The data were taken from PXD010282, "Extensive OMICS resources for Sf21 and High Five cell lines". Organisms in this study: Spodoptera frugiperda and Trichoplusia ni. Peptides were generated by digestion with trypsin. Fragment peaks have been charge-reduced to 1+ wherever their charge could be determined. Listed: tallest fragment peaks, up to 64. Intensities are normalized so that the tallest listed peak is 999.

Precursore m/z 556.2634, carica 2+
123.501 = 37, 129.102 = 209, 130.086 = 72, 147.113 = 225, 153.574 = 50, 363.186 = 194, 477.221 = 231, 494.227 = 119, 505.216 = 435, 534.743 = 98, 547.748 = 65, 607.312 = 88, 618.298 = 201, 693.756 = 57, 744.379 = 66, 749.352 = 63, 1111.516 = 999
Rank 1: (pyro)-QQQHIMSEK
How sure: 99%
Lower-ranked matches: none
Modifications: cyclisation to pyroglutamate on the N-terminus
Molecular formula: C46H74N14O16S
Calculated mass: 1110.5128 Da
Mass error: -0.5 ppm
Backbone bonds with an ion: 5 of 8
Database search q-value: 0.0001
Residues whose order the peaks leave open: Q1-Q3, S7-E8
Labelled peaks:
ion	m/z
y1 +K	147.11
y3 +SE	363.19
y4 +M	494.23
y5 +I	607.31
y6 +H	744.38
b4	505.22
b5 +I	618.30
y1-18	129.10
y1-17	130.09
a4	477.22
p-17^2	547.75
p	1111.52